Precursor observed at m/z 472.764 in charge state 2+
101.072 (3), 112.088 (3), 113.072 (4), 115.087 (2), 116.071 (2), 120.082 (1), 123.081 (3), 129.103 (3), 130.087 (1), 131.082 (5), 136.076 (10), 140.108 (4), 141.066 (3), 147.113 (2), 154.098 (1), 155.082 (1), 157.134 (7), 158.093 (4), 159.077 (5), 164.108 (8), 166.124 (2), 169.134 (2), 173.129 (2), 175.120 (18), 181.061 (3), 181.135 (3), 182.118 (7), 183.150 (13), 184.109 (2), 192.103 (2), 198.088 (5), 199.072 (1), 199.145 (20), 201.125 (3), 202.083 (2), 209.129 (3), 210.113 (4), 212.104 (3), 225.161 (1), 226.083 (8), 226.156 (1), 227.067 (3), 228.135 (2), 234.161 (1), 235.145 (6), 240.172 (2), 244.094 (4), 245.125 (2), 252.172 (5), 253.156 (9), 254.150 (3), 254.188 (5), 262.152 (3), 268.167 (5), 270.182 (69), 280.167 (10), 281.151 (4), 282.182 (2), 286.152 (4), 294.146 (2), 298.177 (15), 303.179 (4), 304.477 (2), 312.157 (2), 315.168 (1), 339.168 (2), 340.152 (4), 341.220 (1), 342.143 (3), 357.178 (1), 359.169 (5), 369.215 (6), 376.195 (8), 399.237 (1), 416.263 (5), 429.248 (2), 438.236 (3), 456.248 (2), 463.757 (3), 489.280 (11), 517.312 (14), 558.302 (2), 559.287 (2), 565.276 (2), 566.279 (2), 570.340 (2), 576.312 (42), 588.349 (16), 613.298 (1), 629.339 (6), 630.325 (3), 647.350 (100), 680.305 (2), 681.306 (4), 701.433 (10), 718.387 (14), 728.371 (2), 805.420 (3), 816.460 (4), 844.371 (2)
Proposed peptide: QDLATLQR (confidence 0.99)
Modified residues: none
Theoretical neutral mass: 943.5087 Da
Cleavages seen: 7 of 7
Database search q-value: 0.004
Precursor neutral mass: 943.513 Da
Residues whose order the peaks leave open: none
Ion assignments:
* 101.072 = a1
* 112.088 = imm(R-NH3)
* 158.093 = y1-NH3
* 175.120 = y1
* 226.083 = b2-H2O
* 227.067 = b2-NH3
* 244.094 = b2
* 286.152 = y2-NH3
* 303.179 = y2
* 339.168 = b3-H2O
* 340.152 = b3-NH3
* 357.178 = b3
* 399.237 = y3-NH3
* 416.263 = y3
* 463.757 = parent-H2O^2
* 517.312 = y4
* 570.340 = y5-H2O
* 588.349 = y5
* 701.433 = y6
* 816.460 = y7

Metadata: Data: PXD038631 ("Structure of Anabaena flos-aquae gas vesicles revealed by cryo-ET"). The sample analysed here came from Dolichospermum flos-aquae 04-10. Cross-linking mass spectrometry of purified native gas vesicles from Anabaena flos-aquae, used to support a cryo-electron tomography structure of the gas vesicle shell. Two runs, one per cross-linker (BS3 or DSSO). Sample conditions: material: purified gas vesicles; treatment: cross-linker DSSO. Digest: trypsin. Recorded with HCD fragmentation (instrument: Q Exactive HF).